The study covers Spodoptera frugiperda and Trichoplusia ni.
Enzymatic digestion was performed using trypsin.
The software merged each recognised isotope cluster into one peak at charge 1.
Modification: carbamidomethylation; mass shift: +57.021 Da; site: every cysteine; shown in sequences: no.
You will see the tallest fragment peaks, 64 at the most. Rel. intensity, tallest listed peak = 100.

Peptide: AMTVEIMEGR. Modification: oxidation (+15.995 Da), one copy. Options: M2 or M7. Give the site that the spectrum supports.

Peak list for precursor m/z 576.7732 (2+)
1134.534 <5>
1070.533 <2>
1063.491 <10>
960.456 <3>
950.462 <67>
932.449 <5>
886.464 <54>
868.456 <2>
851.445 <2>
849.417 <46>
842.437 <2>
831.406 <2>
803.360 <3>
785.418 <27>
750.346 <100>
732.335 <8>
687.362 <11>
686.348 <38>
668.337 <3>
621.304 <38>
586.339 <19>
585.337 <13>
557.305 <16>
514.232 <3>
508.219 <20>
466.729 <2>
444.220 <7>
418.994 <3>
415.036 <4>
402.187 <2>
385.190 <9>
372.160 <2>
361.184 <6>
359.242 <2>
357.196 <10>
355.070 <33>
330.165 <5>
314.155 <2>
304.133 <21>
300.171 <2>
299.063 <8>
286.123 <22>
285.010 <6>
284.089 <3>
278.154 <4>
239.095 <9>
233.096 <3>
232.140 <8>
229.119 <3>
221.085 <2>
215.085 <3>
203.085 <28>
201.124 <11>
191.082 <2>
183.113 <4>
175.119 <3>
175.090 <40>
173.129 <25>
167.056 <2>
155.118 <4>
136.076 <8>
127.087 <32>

Answer: M7 (AMTVEIM(ox)EGR). What is seen for y6 at 750.346, y7 at 849.417 and y8 at 950.462 fits M7 and does not fit M2.

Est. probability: 99%
Annotated peaks: 750.346 y6 | 950.462 y8 | 886.464 y8-CH4SO | 849.417 y7 | 175.090 a2 | 686.348 y6-CH4SO | 621.304 y5 | 203.085 b2 | 785.418 y7-CH4SO | 173.129 internal TV-CO | 286.123 b3-H2O | 304.133 b3 | 508.219 y4 | 557.305 y5-CH4SO | 201.124 internal TV | 1063.491 y9-H2O | 385.190 b4-H2O | 232.140 y2 | 732.335 y6-H2O | 444.220 y4-CH4SO | 361.184 y3 | 330.165 internal TVE | 932.449 y8-H2O | 183.113 internal TV-H2O | 233.096 internal MT | 229.119 internal VE | 175.119 y1 | 215.085 internal MT-H2O | 514.232 b5-H2O | 466.729 y8-H2O 2+ | 831.406 y7-H2O